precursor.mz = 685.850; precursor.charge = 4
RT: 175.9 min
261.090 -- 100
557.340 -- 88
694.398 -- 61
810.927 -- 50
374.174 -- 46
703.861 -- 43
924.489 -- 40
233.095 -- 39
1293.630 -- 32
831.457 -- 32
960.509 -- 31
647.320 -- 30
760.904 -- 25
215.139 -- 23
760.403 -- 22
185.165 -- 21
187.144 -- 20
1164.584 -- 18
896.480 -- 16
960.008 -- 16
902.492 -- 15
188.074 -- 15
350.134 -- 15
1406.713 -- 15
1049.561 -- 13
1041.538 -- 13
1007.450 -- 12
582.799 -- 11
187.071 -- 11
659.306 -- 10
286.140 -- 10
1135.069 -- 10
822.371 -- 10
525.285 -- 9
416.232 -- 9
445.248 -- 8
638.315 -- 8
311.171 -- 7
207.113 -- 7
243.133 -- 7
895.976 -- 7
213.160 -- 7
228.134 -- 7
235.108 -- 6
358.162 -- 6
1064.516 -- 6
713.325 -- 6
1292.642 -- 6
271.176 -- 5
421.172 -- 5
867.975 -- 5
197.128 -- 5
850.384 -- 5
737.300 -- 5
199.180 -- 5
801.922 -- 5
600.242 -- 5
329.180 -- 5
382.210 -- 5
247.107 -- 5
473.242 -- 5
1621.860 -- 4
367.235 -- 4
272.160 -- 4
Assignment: MELVGEYAGGITLIEDFAHHPTAIR (confidence 99%)
Mods: none; Elemental formula: C123H190N32O37S; Bond coverage: 18 of 24; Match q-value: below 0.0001; Protein's organism: Chlorobaculum tepidum; Precursor neutral mass: 2739.371 Da; Residues whose order the peaks leave open: M1-E2, G5-E6, P21-R25
Interpreted peaks:
internal-LV-CO: 185.165
internal-GE: 187.071
internal-IT-CO: 187.144
internal-IT-H2O: 197.128
internal-YA-CO: 207.113
internal-LV: 213.160
internal-IT: 215.139
internal-GGI: 228.134
a2: 233.095
internal-YA: 235.108
internal-EL: 243.133
b2: 261.090
y2-NH3: 271.176
internal-GIT: 272.160
internal-VGE: 286.140
internal-GGIT: 329.180
internal-GEY: 350.134
internal-IED: 358.162
b3: 374.174
y7²⁺: 416.232
internal-GEYA: 421.172
a4: 445.248
b4: 473.242
y9²⁺: 525.285
y5: 557.340
y10²⁺: 582.799
y11-H2O²⁺: 638.315
y11²⁺: 647.320
b6: 659.306
y6: 694.398
y12²⁺: 703.861
y13²⁺: 760.403
y13²⁺+i: 760.904
y14-H2O²⁺: 801.922
y14²⁺: 810.927
b7: 822.371
y7: 831.457
y16²⁺: 895.976
y8: 902.492
y17²⁺: 924.489
y18²⁺: 960.008
y18²⁺+i: 960.509
b10: 1007.450
y19²⁺: 1041.538
y9: 1049.561
y10: 1164.584
y11: 1293.630
y12: 1406.713

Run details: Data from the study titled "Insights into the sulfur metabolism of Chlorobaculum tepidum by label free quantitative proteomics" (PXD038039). The sample is from Chlorobaculum tepidum TLS. Experimental condition: material: whole cell lysate; time: 40 hours post incubation. Peptides were generated by digestion with trypsin. Fragmentation type: HCD.